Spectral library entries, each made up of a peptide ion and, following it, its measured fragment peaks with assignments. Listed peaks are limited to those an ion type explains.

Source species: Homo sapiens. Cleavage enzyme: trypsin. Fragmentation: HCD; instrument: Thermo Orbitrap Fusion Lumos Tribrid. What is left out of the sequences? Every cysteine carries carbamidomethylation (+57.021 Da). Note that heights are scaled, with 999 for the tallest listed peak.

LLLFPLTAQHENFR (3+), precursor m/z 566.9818
110.071	128	immonium H
120.080	426	immonium F
175.119	140	y1
183.149	418	internal PL-CO
199.180	999	a2
211.144	212	internal PL
217.133	148	internal FP-CO
227.175	634	b2
233.165	270	internal LF-CO
245.129	71	internal FP
261.157	83	internal LF
294.180	94	internal PLT-H2O
312.193	77	internal PLT
340.260	110	b3
351.669	109	y5++
406.692	81	y6-H2O++
436.227	130	y3
451.219	128	y7++
501.743	259	y8++
549.780	89	y9-NH3++
558.281	157	y9++
565.270	181	y4
597.802	230	y10-H2O++
606.811	733	y10++
680.349	100	y11++
702.330	465	y5
813.364	83	y6-NH3
830.389	312	y6
901.427	459	y7
1002.474	587	y8
1115.565	246	y9
1212.614	285	y10
Match probability: 99%

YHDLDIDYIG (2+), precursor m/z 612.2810
86.096	999	immonium L/I
110.071	184	immonium H
136.075	911	immonium Y
189.124	177	y2
301.130	372	b2
416.156	217	b3
481.205	143	internal HDLD
529.242	125	b4
626.256	102	b5-H2O
644.268	391	b5
757.355	128	b6
872.380	372	b7
Match probability: 99%

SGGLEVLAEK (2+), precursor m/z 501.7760
84.044	89	immonium E-H2O
84.081	130	immonium K-NH3
86.096	999	immonium L/I
102.055	110	immonium E
117.066	284	a2
129.102	163	y1-H2O
130.086	144	y1-NH3
143.118	342	internal GL-CO
145.060	386	b2
147.112	251	y1
171.112	99	internal GL
201.123	90	internal EV-CO
202.082	444	b3
213.159	58	internal VL
215.139	62	internal LE-CO
229.118	97	internal EV
243.133	151	internal LE
258.144	154	y2-H2O
276.155	184	y2
300.155	80	internal GLE
314.170	64	internal LAE
324.192	77	internal LEV-H2O
342.203	118	internal LEV
347.192	381	y3
413.239	76	internal EVLA
460.276	313	y4
559.345	270	y5
670.379	82	y6-H2O
688.387	337	y6
Match probability: 99%

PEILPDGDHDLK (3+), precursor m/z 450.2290
110.071	225	immonium H
129.102	324	y1-H2O
130.086	214	y1-NH3
147.113	305	y1
199.107	580	a2
213.086	90	internal PD
215.139	507	internal EI-CO
227.102	999	b2
243.133	177	internal EI
253.092	285	internal DH
260.196	341	y2
310.115	79	internal GDH
340.186	585	b3
366.175	73	internal HDL
368.119	83	internal DHD
375.223	72	y3
385.135	136	internal PDGD
425.141	344	internal DGDH
425.275	67	a4
453.272	198	b4
512.281	225	y4
522.190	93	internal PDGDH
637.218	553	internal PDGDHD
684.328	211	y6
799.353	168	y7
878.393	69	y8-H2O
896.405	247	y8
Match probability: 99%

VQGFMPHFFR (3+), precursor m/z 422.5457
104.053	329	immonium M
110.071	312	immonium H
120.080	816	immonium F
158.092	111	y1-NH3
175.119	619	y1
207.124	164	internal PH-CO
235.119	495	internal PH
285.135	113	internal HF
303.660	375	y4++
305.160	158	y2-NH3
322.187	225	y2
333.153	133	internal QGF
352.187	309	y5++
382.185	112	internal PHF
469.256	497	y3
589.286	116	y4-NH3
606.314	415	y4
703.367	999	y5
834.411	157	y6
Match probability: 99%

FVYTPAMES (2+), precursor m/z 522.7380
84.044	274	immonium E-H2O
102.055	285	immonium E
104.053	243	immonium M
106.050	279	y1
120.080	999	immonium F
136.075	239	immonium Y
141.102	89	internal PA-CO
169.097	201	internal PA
217.082	377	y2-H2O
219.149	426	a2
233.094	71	internal ME-CO
237.123	59	internal YT-CO
247.143	170	b2
261.090	119	internal ME
265.118	76	internal YT
270.143	56	internal TPA
300.137	104	internal PAM
348.122	45	y3-H2O
410.206	56	b3
429.180	71	internal PAME
493.247	41	b4-H2O
511.256	73	b4
516.214	51	y5-H2O
780.311	52	y7-H2O
Match probability: 98%